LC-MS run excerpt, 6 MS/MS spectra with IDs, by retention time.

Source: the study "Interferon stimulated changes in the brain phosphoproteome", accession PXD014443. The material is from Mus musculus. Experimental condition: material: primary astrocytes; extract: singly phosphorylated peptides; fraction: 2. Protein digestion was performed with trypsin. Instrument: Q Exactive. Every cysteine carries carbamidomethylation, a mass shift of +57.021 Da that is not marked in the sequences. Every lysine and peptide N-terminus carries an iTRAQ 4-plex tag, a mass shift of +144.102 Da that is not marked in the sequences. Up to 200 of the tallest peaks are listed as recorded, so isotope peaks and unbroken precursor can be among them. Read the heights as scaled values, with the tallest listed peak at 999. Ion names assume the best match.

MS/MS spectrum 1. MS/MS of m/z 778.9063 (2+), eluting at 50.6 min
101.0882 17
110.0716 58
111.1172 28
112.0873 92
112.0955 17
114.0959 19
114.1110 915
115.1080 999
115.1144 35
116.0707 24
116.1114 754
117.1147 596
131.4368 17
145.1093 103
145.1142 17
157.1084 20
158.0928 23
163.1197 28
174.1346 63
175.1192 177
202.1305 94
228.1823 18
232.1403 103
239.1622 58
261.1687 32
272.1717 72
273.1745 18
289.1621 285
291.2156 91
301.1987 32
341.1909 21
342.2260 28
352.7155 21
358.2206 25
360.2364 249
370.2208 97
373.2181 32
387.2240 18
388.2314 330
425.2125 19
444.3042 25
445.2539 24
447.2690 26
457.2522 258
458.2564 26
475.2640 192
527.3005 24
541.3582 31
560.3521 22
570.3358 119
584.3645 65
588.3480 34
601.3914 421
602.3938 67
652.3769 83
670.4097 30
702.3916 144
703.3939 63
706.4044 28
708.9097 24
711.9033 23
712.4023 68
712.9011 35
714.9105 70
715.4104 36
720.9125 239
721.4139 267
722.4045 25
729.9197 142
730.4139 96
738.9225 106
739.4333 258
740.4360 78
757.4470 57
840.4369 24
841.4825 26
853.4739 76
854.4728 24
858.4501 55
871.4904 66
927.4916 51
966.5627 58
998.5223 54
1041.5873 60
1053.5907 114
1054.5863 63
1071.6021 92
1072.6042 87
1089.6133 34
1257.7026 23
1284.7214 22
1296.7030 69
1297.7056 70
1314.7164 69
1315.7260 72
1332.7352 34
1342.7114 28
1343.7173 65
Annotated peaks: y(1) +R at 175.1192, y(2) +G at 232.1403, y(4) +PK at 601.3914, b(1) +G at 202.1305, b(2) +S at 289.1621, b(3) +V at 388.2314, b(4) +S at 475.2640, b(5) +L at 588.3480, b(6) +N at 702.3916, y(1)-H2O at 157.1084, y(1)-NH3 at 158.0928, y(4)-NH3 at 584.3645, y(5)-H3PO4 at 670.4097, y(6)-H3PO4 at 757.4470, y(7)-H3PO4 at 871.4904, y(9)-H3PO4 at 1071.6021, y(11)-H3PO4 at 1257.7026, b(3)-H2O at 370.2208, b(4)-H2O at 457.2522, b(5)-H2O at 570.3358, b(8)-H3PO4 at 858.4501, b(11)-H3PO4 at 1284.7214, a(1) at 174.1346, a(2) at 261.1687, a(3) at 360.2364, a(4) at 447.2690, a(5) at 560.3521, parent-H3PO4 2+ at 729.9197, int. SVSL at 387.2240, R-NH3 immonium at 112.0873, cleaved tag at 145.1093, reporter ion at 114.1110, reporter ion at 115.1080, reporter ion at 115.1144, reporter ion at 116.1114, reporter ion at 117.1147, b(4)-H2O isotope at 458.2564, y(4) isotope at 602.3938, b(6) isotope at 703.3939, y(9)-H3PO4 isotope at 1072.6042
Ranking:
- GSVSLNSS[Phospho]PKGR - almost certain, 98%
Mods: phosphorylation on S8; Calculated mass: 1555.7963 Da; Mass error: +1.1 ppm; Source protein: Mitogen-activated protein kinase kinase kinase 20 (Map3k20, Q9ESL4)

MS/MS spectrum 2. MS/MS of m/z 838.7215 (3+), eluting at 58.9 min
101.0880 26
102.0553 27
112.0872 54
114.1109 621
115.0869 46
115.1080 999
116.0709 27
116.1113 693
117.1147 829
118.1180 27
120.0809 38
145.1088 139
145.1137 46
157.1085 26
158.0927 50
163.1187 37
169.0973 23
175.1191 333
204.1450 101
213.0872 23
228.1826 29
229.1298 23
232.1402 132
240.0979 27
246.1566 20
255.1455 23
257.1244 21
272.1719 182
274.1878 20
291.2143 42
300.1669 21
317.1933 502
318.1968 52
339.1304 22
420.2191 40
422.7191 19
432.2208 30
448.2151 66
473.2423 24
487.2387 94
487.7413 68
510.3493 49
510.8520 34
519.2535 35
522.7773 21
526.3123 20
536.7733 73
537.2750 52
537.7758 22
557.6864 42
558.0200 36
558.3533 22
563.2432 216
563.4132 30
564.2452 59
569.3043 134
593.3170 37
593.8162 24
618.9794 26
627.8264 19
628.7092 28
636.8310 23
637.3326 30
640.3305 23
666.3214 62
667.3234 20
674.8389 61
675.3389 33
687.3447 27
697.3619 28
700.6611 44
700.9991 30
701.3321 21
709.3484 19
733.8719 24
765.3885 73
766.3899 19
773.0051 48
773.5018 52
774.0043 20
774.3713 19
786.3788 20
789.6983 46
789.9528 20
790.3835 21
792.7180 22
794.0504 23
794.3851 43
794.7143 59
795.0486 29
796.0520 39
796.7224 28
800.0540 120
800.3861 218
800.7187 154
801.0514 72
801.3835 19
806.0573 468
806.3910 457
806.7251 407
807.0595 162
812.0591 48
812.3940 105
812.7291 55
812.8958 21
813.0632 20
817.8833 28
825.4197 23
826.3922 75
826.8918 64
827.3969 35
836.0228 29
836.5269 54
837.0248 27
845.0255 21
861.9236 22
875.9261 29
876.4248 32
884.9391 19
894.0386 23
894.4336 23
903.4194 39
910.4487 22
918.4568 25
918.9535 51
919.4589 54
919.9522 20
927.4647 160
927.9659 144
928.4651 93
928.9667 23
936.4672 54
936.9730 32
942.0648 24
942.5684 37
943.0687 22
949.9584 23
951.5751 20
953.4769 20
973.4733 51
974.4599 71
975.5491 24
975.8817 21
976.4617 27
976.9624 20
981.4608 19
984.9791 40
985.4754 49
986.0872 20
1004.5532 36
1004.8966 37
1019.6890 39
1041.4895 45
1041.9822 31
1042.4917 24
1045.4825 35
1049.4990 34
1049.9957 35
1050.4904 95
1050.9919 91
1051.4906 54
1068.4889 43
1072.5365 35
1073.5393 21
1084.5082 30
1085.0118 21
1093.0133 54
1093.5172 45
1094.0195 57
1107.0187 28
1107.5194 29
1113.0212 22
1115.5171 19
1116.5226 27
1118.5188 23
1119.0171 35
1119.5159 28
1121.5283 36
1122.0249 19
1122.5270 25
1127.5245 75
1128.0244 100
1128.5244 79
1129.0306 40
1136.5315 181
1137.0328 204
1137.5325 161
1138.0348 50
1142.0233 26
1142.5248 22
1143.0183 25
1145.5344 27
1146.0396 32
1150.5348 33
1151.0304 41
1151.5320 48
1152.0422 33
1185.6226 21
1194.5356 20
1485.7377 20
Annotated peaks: y(1) +R at 175.1191, y(2) +A at 246.1566, y(3) +A at 317.1933, y(4) +D at 432.2208, y(5) +S at 519.2535, y(6) +F at 666.3214, y(7) +V at 765.3885, y(8) +E at 894.4336, y(9) +S at 981.4608, y(10) +S at 1068.4889, y(17) 2+ at 976.4617, b(1) +S at 232.1402, b(3) +SE at 448.2151, b(4) +D at 563.2432, b(10) 2+ at 640.3305, y(1)-H2O at 157.1085, y(1)-NH3 at 158.0927, y(2)-NH3 at 229.1298, y(3)-NH3 at 300.1669, y(10)-H2O at 1050.4904, y(12)-H3PO4 at 1194.5356, y(13)-H3PO4 2+ at 733.8719, y(17)-H3PO4 2+ at 927.4647, y(18)-H3PO4 2+ at 984.9791, y(19)-H3PO4 2+ at 1049.4990, y(20)-H3PO4 2+ at 1093.0133, b(11)-H3PO4 2+ at 674.8389, b(14)-H3PO4 2+ at 826.3922, b(15)-H3PO4 2+ at 875.9261, b(20)-H3PO4 2+ at 1121.5283, a(1) at 204.1450, a(3) at 420.2191, parent-H3PO4 3+ at 806.0573, E immonium at 102.0553, R-NH3 immonium at 112.0872, F immonium at 120.0809, cleaved tag at 145.1088, reporter ion at 114.1109, reporter ion at 115.1080, reporter ion at 116.1113, reporter ion at 117.1147, reporter ion isotope at 118.1180, y(3) isotope at 318.1968, b(4) isotope at 564.2452, y(6) isotope at 667.3234, b(11)-H3PO4 2+ isotope at 675.3389, y(7) isotope at 766.3899, parent-H3PO4 3+ isotope at 806.3910, parent-H3PO4 3+ 2nd isotope at 806.7251, parent-H3PO4 3+ 3rd isotope at 807.0595, b(14)-H3PO4 2+ isotope at 826.8918, b(14)-H3PO4 2+ 2nd isotope at 827.3969, b(15)-H3PO4 2+ isotope at 876.4248, y(17)-H3PO4 2+ isotope at 927.9659, y(17)-H3PO4 2+ 2nd isotope at 928.4651, y(17)-H3PO4 2+ 3rd isotope at 928.9667, y(17) 2+ isotope at 976.9624, y(18)-H3PO4 2+ isotope at 985.4754, y(19)-H3PO4 2+ isotope at 1049.9957, y(10)-H2O isotope at 1051.4906, y(20)-H3PO4 2+ isotope at 1093.5172, y(20)-H3PO4 2+ 2nd isotope at 1094.0195, b(20)-H3PO4 2+ isotope at 1122.0249, b(20)-H3PO4 2+ 2nd isotope at 1122.5270
Ranking:
- SSEDSGSRKGS[Phospho]SSEVFSDAAR - highly likely, 90%
Mods: phosphorylation on S11; Calculated mass: 2513.1275 Da; Mass error: +6.0 ppm; Source protein: Rho GTPase-activating protein 21 (Arhgap21, Q6DFV3)

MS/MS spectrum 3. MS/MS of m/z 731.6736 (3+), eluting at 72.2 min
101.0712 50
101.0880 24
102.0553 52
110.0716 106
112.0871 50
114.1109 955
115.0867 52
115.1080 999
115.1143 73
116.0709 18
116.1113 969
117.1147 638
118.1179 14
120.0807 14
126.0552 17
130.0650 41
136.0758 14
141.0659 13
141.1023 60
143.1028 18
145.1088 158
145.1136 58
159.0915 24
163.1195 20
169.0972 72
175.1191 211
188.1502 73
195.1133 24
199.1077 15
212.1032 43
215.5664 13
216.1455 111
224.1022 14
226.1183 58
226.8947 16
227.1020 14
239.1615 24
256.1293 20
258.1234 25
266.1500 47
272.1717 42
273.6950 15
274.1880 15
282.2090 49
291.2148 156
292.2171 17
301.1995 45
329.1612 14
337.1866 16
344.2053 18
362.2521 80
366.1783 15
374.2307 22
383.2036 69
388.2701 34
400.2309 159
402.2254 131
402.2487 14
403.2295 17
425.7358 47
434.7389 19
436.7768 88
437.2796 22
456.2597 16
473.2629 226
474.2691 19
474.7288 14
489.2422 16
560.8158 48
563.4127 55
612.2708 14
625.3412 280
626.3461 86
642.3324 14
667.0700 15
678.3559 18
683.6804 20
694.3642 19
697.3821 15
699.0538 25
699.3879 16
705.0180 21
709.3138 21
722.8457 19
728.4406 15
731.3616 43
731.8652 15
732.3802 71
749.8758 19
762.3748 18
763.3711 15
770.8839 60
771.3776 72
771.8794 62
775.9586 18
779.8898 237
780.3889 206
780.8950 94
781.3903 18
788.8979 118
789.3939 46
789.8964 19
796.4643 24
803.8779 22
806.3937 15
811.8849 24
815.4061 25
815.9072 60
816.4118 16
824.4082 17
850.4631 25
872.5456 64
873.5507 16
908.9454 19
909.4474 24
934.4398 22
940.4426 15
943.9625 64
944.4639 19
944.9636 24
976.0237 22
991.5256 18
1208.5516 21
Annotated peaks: y(1) +R at 175.1191, y(3) +PQ at 400.2309, y(5) +PQ at 625.3412, y(7) 2+ +RS[Phospho] at 474.7288, b(1) +A at 216.1455, b(2) +W at 402.2254, b(3) +A at 473.2629, y(3)-NH3 at 383.2036, y(6)-H3PO4 at 694.3642, y(7)-H3PO4 at 850.4631, y(7)-H3PO4 2+ at 425.7358, y(15)-H3PO4 2+ at 811.8849, y(17)-H3PO4 2+ at 940.4426, a(1) at 188.1502, a(2) at 374.2307, int. PAS at 256.1293, int. APP at 266.1500, int. APPA at 337.1866, Q immonium at 101.0712, R-NH3 immonium at 112.0871, W immonium at 159.0915, cleaved tag at 145.1088, reporter ion at 114.1109, reporter ion at 115.1080, reporter ion at 115.1143, reporter ion at 116.1113, reporter ion at 117.1147, reporter ion isotope at 118.1179, b(2) isotope at 403.2295, b(3) isotope at 474.2691, y(5) isotope at 626.3461
Ranking:
- AWAPPASSM[Oxidation]ADRS[Phospho]PQPQR - highly likely, 90%
Mods: oxidation on M9 and phosphorylation on S13; Calculated mass: 2191.9956 Da; Mass error: +1.5 ppm; Source protein: Synaptopodin (Synpo, Q8CC35)

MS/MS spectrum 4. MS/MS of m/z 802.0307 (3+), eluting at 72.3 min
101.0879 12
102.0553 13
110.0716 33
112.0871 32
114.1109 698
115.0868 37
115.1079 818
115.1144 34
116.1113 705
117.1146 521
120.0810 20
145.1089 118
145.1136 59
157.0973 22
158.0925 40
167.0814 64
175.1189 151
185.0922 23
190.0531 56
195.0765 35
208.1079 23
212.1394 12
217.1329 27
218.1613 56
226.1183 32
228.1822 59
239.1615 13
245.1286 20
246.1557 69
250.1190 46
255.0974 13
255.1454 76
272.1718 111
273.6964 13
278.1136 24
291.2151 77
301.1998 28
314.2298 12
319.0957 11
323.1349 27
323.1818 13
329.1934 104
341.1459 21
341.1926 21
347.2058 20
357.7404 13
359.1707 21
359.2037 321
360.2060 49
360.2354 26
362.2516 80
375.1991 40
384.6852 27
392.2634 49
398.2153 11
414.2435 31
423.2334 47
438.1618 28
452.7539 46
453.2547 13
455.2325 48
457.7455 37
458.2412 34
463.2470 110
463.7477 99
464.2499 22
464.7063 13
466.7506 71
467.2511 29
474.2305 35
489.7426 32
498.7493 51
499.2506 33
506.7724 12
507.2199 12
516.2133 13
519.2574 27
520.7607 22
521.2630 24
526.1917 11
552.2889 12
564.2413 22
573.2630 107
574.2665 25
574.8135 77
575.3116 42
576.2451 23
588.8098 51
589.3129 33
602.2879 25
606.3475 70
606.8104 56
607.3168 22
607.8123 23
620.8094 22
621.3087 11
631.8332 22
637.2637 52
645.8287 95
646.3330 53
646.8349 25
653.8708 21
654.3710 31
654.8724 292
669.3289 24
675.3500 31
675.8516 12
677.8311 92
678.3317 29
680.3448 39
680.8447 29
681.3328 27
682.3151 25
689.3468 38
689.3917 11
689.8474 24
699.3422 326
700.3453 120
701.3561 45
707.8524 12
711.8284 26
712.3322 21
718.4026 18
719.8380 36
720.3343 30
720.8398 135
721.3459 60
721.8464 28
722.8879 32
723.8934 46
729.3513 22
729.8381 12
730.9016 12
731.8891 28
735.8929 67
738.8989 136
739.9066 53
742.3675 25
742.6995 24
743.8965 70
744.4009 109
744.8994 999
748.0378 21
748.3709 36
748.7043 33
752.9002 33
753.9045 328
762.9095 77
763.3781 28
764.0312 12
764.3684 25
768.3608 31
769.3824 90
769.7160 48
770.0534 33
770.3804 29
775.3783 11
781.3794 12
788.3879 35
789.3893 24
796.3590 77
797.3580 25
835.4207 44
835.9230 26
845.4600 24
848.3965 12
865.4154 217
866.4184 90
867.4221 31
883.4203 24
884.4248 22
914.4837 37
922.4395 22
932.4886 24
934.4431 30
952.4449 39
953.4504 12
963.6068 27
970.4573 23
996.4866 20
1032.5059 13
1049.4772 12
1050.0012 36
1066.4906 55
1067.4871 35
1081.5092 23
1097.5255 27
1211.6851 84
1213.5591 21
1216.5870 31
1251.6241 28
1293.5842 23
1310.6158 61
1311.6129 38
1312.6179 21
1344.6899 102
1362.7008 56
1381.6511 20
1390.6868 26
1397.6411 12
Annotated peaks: y(1) +R at 175.1189, y(2) +P at 272.1718, y(3) +S at 359.2037, y(4) +D at 474.2305, y(5) +Q at 602.2879, y(6) +P at 699.3422, b(1) +T at 246.1557, b(2) +E at 375.1991, b(4) +M[Oxidation]D at 637.2637, b(5) 2+ +K at 455.2325, b(6) +S at 996.4866, b(6) 2+ at 498.7493, b(8) 2+ +PF at 620.8094, b(9) 2+ +N at 677.8311, y(1)-NH3 at 158.0925, y(2)-NH3 at 255.1454, y(3)-H2O at 341.1926, y(6)-H2O at 681.3328, y(6)-NH3 at 682.3151, y(7)-H3PO4 at 768.3608, y(7)-H3PO4 2+ at 384.6852, y(8)-H3PO4 at 865.4154, y(9)-H3PO4 at 952.4449, y(10)-H3PO4 at 1066.4906, y(11)-H3PO4 at 1213.5591, y(12)-H3PO4 at 1310.6158, y(13)-H3PO4 at 1397.6411, y(14)-H3PO4 2+ at 835.4207, b(4)-CH4SO at 573.2630, b(5)-CH4SO at 845.4600, b(6)-CH4SO at 932.4886, b(6)-H2O 2+ at 489.7426, a(1) at 218.1613, a(2) at 347.2058, parent-NH3 3+ at 796.3590, int. PQD at 341.1459, int. PFN at 359.1707, E immonium at 102.0553, R-NH3 immonium at 112.0871, F immonium at 120.0810, cleaved tag at 145.1089, reporter ion at 114.1109, reporter ion at 115.1079, reporter ion at 115.1144, reporter ion at 116.1113, reporter ion at 117.1146, y(3) isotope at 360.2060, b(6) 2+ isotope at 499.2506, b(4)-CH4SO isotope at 574.2665, b(8) 2+ isotope at 621.3087, b(9) 2+ isotope at 678.3317, y(6) isotope at 700.3453, y(14)-H3PO4 2+ isotope at 835.9230, y(8)-H3PO4 isotope at 866.4184, y(8)-H3PO4 2nd isotope at 867.4221, y(9)-H3PO4 isotope at 953.4504, y(10)-H3PO4 isotope at 1067.4871, y(12)-H3PO4 isotope at 1311.6129, y(12)-H3PO4 2nd isotope at 1312.6179
Ranking:
- TEM[Oxidation]DKSPFNSPS[Phospho]PQDSPR - highly likely, 90%
- TEM[Oxidation]DKSPFNS[Phospho]PSPQDSPR - less likely, 10%
Localization is not certain.
Mods: oxidation on M3 and phosphorylation on S12; Calculated mass: 2403.0657 Da; Mass error: +1.9 ppm; Source protein: Nuclear factor 1 C-type (Nfic, P70255)

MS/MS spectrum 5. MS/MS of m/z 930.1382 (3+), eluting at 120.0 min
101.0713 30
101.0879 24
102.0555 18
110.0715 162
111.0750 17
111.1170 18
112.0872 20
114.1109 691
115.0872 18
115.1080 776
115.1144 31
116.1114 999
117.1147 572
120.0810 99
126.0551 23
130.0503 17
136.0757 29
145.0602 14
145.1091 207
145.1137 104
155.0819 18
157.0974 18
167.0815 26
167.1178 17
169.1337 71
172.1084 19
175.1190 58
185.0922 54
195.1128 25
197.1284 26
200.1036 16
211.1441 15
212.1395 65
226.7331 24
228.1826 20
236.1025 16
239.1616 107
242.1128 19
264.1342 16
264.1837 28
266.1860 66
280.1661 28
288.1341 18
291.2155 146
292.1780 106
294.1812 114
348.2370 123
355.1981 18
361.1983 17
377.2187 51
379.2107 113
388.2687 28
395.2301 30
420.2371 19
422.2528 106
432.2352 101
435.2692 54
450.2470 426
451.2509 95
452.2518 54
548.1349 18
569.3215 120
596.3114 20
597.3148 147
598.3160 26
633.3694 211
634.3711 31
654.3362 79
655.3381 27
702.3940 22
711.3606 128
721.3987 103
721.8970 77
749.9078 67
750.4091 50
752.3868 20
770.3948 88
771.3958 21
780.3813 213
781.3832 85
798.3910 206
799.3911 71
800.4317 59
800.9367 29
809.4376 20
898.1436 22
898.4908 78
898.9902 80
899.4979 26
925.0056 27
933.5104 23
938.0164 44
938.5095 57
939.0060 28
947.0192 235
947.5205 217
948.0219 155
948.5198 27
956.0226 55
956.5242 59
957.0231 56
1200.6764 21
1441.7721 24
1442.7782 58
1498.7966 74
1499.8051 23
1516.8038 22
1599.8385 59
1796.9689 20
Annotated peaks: y(1) +K at 291.2155, y(2) +G at 348.2370, y(3) +S at 435.2692, y(5) +PT at 633.3694, b(1) +F at 292.1780, b(2) +S at 379.2107, b(3) +A at 450.2470, b(4) +F at 597.3148, b(5) +G at 654.3362, b(6) +G at 711.3606, b(7) +S at 798.3910, y(6)-H3PO4 at 702.3940, y(11)-H3PO4 at 1200.6764, y(14)-H3PO4 2+ at 721.3987, y(15)-H3PO4 2+ at 749.9078, y(16)-H3PO4 2+ at 800.4317, y(18)-H3PO4 2+ at 898.4908, y(19)-H3PO4 2+ at 947.0192, b(2)-H2O at 361.1983, b(3)-H2O at 432.2352, b(7)-H2O at 780.3813, a(1) at 264.1837, a(3) at 422.2528, a(4) at 569.3215, a(7) at 770.3948, int. GS at 145.0602, int. GP at 155.0819, int. SP-CO at 157.0974, int. SP-H2O at 167.0815, int. PP-CO at 167.1178, int. PV-CO at 169.1337, int. SP at 185.0922, int. PP at 195.1128, int. PV at 197.1284, int. GSP at 242.1128, int. PPV at 294.1812, int. PVTG at 355.1981, int. PPVT at 395.2301, int. PPVTG at 452.2518, R-NH3 immonium at 112.0872, F immonium at 120.0810, cleaved tag at 145.1091, reporter ion at 114.1109, reporter ion at 115.1080, reporter ion at 115.1144, reporter ion at 116.1114, reporter ion at 117.1147, b(3) isotope at 451.2509, b(4) isotope at 598.3160, y(5) isotope at 634.3711, b(5) isotope at 655.3381, y(14)-H3PO4 2+ isotope at 721.8970, y(15)-H3PO4 2+ isotope at 750.4091, a(7) isotope at 771.3958, b(7)-H2O isotope at 781.3832, b(7) isotope at 799.3911, y(16)-H3PO4 2+ isotope at 800.9367, y(18)-H3PO4 2+ isotope at 898.9902, y(18)-H3PO4 2+ 2nd isotope at 899.4979, y(19)-H3PO4 2+ isotope at 947.5205, y(19)-H3PO4 2+ 2nd isotope at 948.0219, y(19)-H3PO4 2+ 3rd isotope at 948.5198
Ranking:
- FSAFGGSPPVTGPGSASALRS[Phospho]PTSGK - highly likely, 95%
Mods: phosphorylation on S21; Calculated mass: 2787.3836 Da; Mass error: +3.3 ppm; Source protein: DNA-directed RNA polymerase I subunit RPA34 (Polr1g, Q76KJ5)

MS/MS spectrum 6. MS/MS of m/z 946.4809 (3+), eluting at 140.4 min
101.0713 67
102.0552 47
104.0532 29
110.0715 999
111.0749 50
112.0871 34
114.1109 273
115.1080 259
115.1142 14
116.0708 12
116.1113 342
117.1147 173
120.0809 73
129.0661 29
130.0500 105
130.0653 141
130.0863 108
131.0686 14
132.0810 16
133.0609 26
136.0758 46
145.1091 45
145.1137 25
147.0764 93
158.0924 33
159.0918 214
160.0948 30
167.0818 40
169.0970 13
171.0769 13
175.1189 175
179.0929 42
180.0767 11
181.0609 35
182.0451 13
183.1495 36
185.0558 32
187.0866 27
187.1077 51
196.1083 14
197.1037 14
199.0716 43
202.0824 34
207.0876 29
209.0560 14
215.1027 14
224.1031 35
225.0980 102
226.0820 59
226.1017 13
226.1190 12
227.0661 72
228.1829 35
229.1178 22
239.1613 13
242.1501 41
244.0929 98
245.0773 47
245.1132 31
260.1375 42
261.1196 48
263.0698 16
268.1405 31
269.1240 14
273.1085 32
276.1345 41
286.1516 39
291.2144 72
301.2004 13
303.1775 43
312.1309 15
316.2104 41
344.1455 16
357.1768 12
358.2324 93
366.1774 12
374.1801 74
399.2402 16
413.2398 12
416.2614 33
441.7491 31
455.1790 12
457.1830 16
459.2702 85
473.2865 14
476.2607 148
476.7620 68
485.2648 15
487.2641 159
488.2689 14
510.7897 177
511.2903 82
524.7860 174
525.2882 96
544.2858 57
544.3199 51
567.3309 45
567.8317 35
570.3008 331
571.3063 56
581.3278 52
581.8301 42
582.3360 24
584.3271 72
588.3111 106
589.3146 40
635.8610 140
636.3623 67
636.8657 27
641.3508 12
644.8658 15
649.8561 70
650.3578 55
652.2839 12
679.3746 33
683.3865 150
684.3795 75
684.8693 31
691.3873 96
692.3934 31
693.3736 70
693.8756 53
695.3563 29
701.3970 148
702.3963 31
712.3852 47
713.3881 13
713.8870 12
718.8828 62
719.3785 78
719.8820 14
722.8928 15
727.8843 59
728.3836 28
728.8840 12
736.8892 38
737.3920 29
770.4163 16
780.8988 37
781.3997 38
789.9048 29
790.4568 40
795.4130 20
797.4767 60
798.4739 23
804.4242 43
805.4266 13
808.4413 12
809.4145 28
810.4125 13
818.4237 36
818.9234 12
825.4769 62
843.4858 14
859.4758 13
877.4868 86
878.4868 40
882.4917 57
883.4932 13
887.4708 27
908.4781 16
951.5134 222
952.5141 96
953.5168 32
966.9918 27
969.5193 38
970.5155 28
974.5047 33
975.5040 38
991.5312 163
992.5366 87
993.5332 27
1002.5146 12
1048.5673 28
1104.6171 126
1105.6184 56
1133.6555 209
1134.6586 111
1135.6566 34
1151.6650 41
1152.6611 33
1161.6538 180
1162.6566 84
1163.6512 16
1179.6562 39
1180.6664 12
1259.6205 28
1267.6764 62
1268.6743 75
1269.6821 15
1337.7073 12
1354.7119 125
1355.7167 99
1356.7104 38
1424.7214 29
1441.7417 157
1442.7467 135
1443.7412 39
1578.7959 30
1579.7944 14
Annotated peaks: y(1) +R at 175.1189, y(2) +Q at 303.1775, y(3) +L at 416.2614, y(4) +Q at 544.3199, y(5) +F at 691.3873, y(6) +V at 790.4568, y(7) +S at 877.4868, y(8) +N at 991.5312, y(9) +L at 1104.6171, y(10) +Y at 1267.6764, y(11) +S at 1354.7119, y(12) +S at 1441.7417, y(13) +H at 1578.7959, y(13) 2+ at 789.9048, b(2) +GR at 358.2324, b(4) +PE at 584.3271, b(5) +Q at 712.3852, b(6) +L at 825.4769, b(6) 2+ at 413.2398, b(7) +G at 882.4917, b(7) 2+ at 441.7491, b(10) +S[Phospho]PL at 1259.6205, y(1)-NH3 at 158.0924, y(2)-NH3 at 286.1516, y(7)-H2O at 859.4758, y(8)-NH3 at 974.5047, y(8)-H2O 2+ at 487.2641, y(12)-NH3 at 1424.7214, y(13)-H2O 2+ at 780.8988, b(5)-NH3 at 695.3563, b(6)-NH3 at 808.4413, b(8)-H3PO4 at 951.5134, b(8)-H3PO4 2+ at 476.2607, b(9)-H3PO4 at 1048.5673, b(9)-H3PO4 2+ at 524.7860, b(10)-H3PO4 at 1161.6538, b(10)-H3PO4 2+ at 581.3278, b(11)-H3PO4 2+ at 649.8561, b(12)-H3PO4 2+ at 693.3736, b(13)-H3PO4 2+ at 736.8892, b(14)-H3PO4 2+ at 818.4237, b(17)-H3PO4 2+ at 975.5040, a(6) at 797.4767, int. SV-H2O at 169.0970, int. SV at 187.1077, int. HS-CO at 197.1037, int. NS at 202.0824, int. HS-H2O at 207.0876, int. HS at 225.0980, int. QL at 242.1501, int. FQ at 276.1345, int. HSS at 312.1309, Q immonium at 101.0713, E immonium at 102.0552, H immonium at 110.0715, R-NH3 immonium at 112.0871, F immonium at 120.0809, Y immonium at 136.0758, cleaved tag at 145.1091, reporter ion at 114.1109, reporter ion at 115.1080, reporter ion at 115.1142, reporter ion at 116.1113, reporter ion at 117.1147, H immonium isotope at 111.0749, int. HS isotope at 226.1017, b(8)-H3PO4 2+ isotope at 476.7620, b(9)-H3PO4 2+ isotope at 525.2882, b(10)-H3PO4 2+ isotope at 581.8301, b(10)-H3PO4 2+ 2nd isotope at 582.3360, b(11)-H3PO4 2+ isotope at 650.3578, y(5) isotope at 692.3934, b(12)-H3PO4 2+ isotope at 693.8756, b(5) isotope at 713.3881, b(13)-H3PO4 2+ isotope at 737.3920, y(13)-H2O 2+ isotope at 781.3997, a(6) isotope at 798.4739, b(14)-H3PO4 2+ isotope at 818.9234, y(7) isotope at 878.4868, b(7) isotope at 883.4932, b(8)-H3PO4 isotope at 952.5141, b(8)-H3PO4 2nd isotope at 953.5168, y(8) isotope at 992.5366, y(8) 2nd isotope at 993.5332, y(9) isotope at 1105.6184, b(10)-H3PO4 isotope at 1162.6566, b(10)-H3PO4 2nd isotope at 1163.6512, y(10) isotope at 1268.6743, y(10) 2nd isotope at 1269.6821, y(11) isotope at 1355.7167, y(11) 2nd isotope at 1356.7104, y(12) isotope at 1442.7467, y(12) 2nd isotope at 1443.7412, y(13) isotope at 1579.7944
Ranking:
- GRPEQLGS[Phospho]PLHSSYLNSVFQLQR - almost certain, 99%
Mods: phosphorylation on S8; Calculated mass: 2836.4143 Da; Mass error: +2.3 ppm; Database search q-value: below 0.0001; Source protein: Zinc finger CCHC domain-containing protein 24 (Zcchc24, B2RVL6)